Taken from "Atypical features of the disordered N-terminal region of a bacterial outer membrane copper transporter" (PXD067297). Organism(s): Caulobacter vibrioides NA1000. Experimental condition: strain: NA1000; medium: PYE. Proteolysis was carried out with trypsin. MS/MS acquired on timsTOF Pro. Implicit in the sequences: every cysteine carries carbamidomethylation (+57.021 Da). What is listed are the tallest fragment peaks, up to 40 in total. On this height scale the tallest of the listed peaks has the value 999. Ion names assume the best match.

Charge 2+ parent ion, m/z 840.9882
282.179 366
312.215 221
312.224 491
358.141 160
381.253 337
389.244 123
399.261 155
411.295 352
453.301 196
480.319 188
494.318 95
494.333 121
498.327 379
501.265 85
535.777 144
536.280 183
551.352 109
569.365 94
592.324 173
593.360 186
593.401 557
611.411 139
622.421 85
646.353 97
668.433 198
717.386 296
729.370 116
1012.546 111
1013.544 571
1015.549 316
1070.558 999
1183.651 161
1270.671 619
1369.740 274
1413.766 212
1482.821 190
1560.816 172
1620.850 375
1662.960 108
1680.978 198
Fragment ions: 646.353 [y5], 717.386 [y6 +A], 1070.558 [y10], 535.777 [y10²⁺], 592.324 [y11²⁺ +I], 1270.671 [y12 +S], 1369.740 [y13 +V], 1482.821 [y14 +I], 312.224 [b3 +VVI], 411.295 [b4 +V], 498.327 [b5 +S], 611.411 [b6 +I], 668.433 [b7 +G], 501.265 [y4-NH3], 480.319 [b5-H2O], 593.401 [b6-H2O], 399.261 [int. VIVS], 536.280 [y10²⁺ M+1]
First choice: VVIVSIGPAQAQETIR - high, 99%
Modified residues: none | Theoretical neutral mass: 1679.9570 Da | Matched intensity: 55% | Neutral mass: 1679.962 Da | Peptide ends: one end was not made by the enzyme | Residues the ladder does not order: P8-Q10, Q12-R16